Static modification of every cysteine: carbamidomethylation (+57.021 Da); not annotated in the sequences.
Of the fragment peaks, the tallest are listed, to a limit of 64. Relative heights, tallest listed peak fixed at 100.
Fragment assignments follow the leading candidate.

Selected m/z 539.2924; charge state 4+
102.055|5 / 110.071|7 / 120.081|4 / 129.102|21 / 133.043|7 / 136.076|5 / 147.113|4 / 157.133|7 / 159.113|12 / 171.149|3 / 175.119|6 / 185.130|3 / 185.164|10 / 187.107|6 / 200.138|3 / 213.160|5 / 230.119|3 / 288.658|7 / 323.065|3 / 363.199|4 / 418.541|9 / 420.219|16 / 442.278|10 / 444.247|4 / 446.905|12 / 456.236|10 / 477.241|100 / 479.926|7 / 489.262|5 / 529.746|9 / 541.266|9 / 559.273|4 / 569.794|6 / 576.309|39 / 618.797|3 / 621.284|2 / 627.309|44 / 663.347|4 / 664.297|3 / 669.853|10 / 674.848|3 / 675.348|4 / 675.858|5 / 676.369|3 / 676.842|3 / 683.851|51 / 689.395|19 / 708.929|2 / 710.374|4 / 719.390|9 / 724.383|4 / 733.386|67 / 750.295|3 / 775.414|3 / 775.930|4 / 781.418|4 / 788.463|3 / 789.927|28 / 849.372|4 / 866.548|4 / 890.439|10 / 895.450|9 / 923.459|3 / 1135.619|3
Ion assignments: none
Top hit: unassigned
Measured neutral mass: 2153.140 Da

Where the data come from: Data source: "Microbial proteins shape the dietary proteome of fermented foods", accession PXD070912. Recorded for this sample: material: tempeh; extract: SDS lysate, S-Trap tryptic peptides. Digested with trypsin. Instrument = Orbitrap Exploris 480; fragmentation = HCD.